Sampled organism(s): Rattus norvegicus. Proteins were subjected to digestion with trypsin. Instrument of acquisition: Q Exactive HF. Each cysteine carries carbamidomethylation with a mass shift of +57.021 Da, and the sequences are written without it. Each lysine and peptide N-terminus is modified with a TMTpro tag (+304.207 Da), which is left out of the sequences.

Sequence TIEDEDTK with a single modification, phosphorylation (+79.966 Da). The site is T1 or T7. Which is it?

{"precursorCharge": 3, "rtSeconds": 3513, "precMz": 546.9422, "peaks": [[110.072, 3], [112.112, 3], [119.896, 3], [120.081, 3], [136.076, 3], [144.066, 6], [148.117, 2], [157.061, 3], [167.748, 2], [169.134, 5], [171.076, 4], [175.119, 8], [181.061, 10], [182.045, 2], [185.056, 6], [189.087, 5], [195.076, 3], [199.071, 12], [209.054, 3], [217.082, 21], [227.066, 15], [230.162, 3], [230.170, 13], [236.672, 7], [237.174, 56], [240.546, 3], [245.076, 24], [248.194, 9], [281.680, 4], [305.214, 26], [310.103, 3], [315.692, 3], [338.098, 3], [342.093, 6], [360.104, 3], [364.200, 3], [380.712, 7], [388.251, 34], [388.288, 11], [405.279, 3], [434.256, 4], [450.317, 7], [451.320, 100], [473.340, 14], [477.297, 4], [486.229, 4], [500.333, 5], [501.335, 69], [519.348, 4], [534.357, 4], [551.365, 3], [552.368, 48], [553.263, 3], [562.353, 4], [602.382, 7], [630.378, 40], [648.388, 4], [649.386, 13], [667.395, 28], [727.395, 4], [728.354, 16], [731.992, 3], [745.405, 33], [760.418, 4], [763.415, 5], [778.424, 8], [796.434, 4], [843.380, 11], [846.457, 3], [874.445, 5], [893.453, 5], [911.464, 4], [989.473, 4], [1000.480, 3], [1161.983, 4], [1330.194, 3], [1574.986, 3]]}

The location is T1: T[Phospho]IEDEDTK. Looking at y2 at 552.368, y3 at 667.395 and b3 at 728.354, the match is with T1, not with T7.

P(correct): 99%
Peaks accounted for: y1 451.32; b2-98 501.34; y2 552.37; b3-98 630.38; b4-98 745.41; y3 667.40; tag ion 305.21; internal ED 245.08; internal DT 217.08; b3 728.35; internal ED-18 227.07; y3-18 649.39; internal DT-18 199.07; b4 843.38; y4-18 778.42; internal DED-18 342.09; internal DT-28 189.09; y5-18 893.45; b5-98 874.45; y2-18 534.36; b6-98 989.47; y5 911.46; y4 796.43; b1 486.23; internal DED 360.10